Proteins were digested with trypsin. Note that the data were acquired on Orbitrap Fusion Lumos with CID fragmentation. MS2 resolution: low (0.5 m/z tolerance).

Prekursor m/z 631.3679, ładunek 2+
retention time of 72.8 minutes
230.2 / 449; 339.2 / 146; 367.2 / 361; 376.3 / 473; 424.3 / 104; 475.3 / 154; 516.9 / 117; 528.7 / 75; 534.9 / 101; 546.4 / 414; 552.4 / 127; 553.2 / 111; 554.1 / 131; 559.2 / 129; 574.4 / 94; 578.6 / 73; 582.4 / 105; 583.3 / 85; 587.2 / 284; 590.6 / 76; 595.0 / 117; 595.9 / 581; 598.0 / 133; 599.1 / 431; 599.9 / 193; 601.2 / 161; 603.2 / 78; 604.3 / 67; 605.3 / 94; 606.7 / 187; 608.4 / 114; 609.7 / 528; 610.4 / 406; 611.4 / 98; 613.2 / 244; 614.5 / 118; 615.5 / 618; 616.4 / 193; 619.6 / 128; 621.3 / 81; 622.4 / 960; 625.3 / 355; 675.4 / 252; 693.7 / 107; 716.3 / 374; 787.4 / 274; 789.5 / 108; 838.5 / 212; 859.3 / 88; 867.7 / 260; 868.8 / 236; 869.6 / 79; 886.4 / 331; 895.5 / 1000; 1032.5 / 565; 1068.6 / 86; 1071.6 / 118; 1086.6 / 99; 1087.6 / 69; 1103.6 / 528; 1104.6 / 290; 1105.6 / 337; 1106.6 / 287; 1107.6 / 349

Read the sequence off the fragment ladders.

The precursor at m/z 631.3679 with charge 2+ has a neutral mass of 1260.721 Da.

y series read C-terminus first; origin at water plus a proton (19.018):
y1 376.3: +357.3 = K(+229.16)
y2 475.3: +99.0 = V
y3 546.4: +71.1 = A
y4 675.4: +129.0 = E
y5 838.5: +163.1 = Y
y6 895.5: +57.0 = G
Last y ion to whole peptide (MH+): 366.2 = H with the terminal +229.16

Reading the b ions from the N-terminus, with a proton (1.007) as the start:
b1 367.2: +366.2 = H with the terminal +229.16
b2 424.3: +57.1 = G
b3 587.2: +162.9 = Y
b4 716.3: +129.1 = E
b5 787.4: +71.1 = A
b6 886.4: +99.0 = V
Taking water and the last b ion from MH+ leaves 357.3 = K(+229.16)

[TMT6plex]-HGYEAVK[TMT6plex] matches; calculated mass 1260.723 Da.

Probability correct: 99%
Fragment ions: [(376.3, "y1"), (475.3, "y2"), (546.4, "y3"), (675.4, "y4"), (838.5, "y5"), (895.5, "y6"), (367.2, "b1"), (424.3, "b2"), (587.2, "b3"), (716.3, "b4"), (787.4, "b5"), (886.4, "b6"), (339.2, "a1"), (622.4, "p-H2O++")]